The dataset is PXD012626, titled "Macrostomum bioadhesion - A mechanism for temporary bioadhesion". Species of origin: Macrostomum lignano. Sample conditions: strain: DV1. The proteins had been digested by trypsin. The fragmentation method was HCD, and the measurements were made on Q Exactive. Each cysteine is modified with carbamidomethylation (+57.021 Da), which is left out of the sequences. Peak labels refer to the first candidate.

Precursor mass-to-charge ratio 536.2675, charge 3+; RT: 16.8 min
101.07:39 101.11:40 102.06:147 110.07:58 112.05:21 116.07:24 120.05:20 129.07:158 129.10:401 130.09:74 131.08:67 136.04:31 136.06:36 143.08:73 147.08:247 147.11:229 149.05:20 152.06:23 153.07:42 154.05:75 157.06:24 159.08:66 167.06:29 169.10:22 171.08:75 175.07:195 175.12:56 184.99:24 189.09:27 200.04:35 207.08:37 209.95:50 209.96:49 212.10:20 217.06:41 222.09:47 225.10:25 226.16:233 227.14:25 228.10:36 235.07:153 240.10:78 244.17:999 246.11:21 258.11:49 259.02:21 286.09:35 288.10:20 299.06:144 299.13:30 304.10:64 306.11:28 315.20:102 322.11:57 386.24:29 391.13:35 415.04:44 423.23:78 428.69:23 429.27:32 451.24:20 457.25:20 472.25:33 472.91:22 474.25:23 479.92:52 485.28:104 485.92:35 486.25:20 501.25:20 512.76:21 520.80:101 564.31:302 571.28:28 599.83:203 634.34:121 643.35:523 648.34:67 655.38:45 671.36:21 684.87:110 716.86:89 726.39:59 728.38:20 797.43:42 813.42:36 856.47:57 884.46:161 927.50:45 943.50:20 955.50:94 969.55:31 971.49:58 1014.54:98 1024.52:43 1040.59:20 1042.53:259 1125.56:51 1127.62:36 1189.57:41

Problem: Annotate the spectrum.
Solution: 244.17 -> y2, 643.35 -> y14^2, 129.10 -> y1-H2O, 564.31 -> y12^2, 147.08 -> a2, 226.16 -> y2-H2O, 147.11 -> y1, 599.83 -> y13^2, 175.07 -> b2, 235.07 -> internal SM[Oxidation], 634.34 -> y14-H2O^2, 684.87 -> y15-CH4SO^2, 485.28 -> y10^2, 315.20 -> y3, 520.80 -> y11^2, 716.86 -> y15^2, 130.09 -> y1-NH3, 143.08 -> internal AA, 131.08 -> internal SA-CO, 159.08 -> internal SA, 304.10 -> b3-H2O, 322.11 -> b3, 258.11 -> b3-CH4SO, 655.38 -> y7, 217.06 -> internal SM[Oxidation]-H2O, 101.11 -> imm(K), 207.08 -> internal SM[Oxidation]-CO, 1127.62 -> y12, 228.10 -> internal SAS-H2O, 391.13 -> b4-H2O, 969.55 -> y10, 386.24 -> y4, 306.11 -> internal M[Oxidation]SA, 227.14 -> y2-NH3, 157.06 -> b2-H2O, 169.10 -> internal AP, 246.11 -> internal SAS, 288.10 -> internal M[Oxidation]SA-H2O, 1040.59 -> y11

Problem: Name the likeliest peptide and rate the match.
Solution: SSM[Oxidation]SASASARPTAAAPK (confidence 0.99)

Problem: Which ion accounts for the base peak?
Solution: The peak at m/z 244.17 is assigned to y2, which represents the last 2 residues (PK), charge 1+.

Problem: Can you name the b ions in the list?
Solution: b2 and b3.

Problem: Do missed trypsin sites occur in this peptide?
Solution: None present.

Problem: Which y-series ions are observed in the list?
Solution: y1, y2, y3, y4, y7, y10, y11, y12, y13, y14 and y15.